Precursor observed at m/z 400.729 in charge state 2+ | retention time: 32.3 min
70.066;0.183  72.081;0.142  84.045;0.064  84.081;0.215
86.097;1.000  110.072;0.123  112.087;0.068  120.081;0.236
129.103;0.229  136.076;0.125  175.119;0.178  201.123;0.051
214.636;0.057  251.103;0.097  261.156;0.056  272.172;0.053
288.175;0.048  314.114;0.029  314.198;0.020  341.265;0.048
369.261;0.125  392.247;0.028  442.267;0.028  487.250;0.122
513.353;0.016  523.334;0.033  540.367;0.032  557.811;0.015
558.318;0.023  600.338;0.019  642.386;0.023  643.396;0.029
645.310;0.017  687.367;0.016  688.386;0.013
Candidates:
  ISIPENK | highly likely, 95%
PTMs: none
Molecular formula: C35H61N9O12
Intensity explained: 55%
Bonds covered: 4 of 6
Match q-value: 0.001
Protein's organism: Mus musculus
Fragment ions: y2 at 261.156 | y4 at 487.250 | y5 at 600.338 | y6 at 687.367 | b2 at 201.123 | y1-H2O at 129.103 | imm. P at 70.066 | imm. E-H2O at 84.045 | imm. K-NH3 at 84.081 | imm. L/I at 86.097

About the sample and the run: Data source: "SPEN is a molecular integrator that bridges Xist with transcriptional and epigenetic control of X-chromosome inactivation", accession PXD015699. The sample analysed here came from Mus musculus. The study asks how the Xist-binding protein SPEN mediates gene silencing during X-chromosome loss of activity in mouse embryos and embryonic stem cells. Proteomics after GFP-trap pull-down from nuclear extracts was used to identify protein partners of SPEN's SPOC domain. Sample details: material: nuclear extract; extract: GFP-trap immunoprecipitate. The digesting enzyme was trypsin. Note that the data were acquired on Q Exactive HF-X with HCD fragmentation.